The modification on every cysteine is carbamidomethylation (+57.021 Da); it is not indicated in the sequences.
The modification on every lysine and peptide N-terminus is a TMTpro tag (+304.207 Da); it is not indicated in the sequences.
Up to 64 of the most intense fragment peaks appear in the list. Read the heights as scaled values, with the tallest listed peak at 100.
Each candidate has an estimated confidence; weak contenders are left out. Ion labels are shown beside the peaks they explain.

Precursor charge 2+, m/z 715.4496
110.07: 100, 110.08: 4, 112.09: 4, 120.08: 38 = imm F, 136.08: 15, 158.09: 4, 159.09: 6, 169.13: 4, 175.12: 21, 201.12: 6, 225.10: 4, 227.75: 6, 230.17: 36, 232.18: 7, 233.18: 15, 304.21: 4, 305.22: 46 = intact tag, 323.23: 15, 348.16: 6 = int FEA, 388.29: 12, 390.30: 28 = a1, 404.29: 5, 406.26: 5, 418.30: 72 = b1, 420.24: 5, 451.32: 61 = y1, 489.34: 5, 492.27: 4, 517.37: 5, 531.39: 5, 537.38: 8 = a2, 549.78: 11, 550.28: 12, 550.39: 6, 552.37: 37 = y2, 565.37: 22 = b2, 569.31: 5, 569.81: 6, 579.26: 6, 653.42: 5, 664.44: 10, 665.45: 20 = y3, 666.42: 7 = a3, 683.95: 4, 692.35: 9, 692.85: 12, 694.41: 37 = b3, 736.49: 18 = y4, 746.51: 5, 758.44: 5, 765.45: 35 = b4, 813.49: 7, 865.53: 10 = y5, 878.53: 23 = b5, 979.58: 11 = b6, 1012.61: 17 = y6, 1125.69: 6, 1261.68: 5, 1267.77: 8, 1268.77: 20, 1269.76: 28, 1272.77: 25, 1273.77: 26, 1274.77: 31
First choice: LFEALTK (confidence 99%)
Precursor error: +0.6 ppm | Share of listed intensity explained: 47% | Bond coverage: 6 of 6 | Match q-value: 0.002 | From protein: tRNA pseudouridine(38/39) synthase (PUS3, Q9BZE2)

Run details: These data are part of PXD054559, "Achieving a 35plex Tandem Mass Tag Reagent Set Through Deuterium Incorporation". The biological source of the sample is Homo sapiens. Sample conditions: material: cells. The digestion used trypsin. Method used for fragmentation: HCD.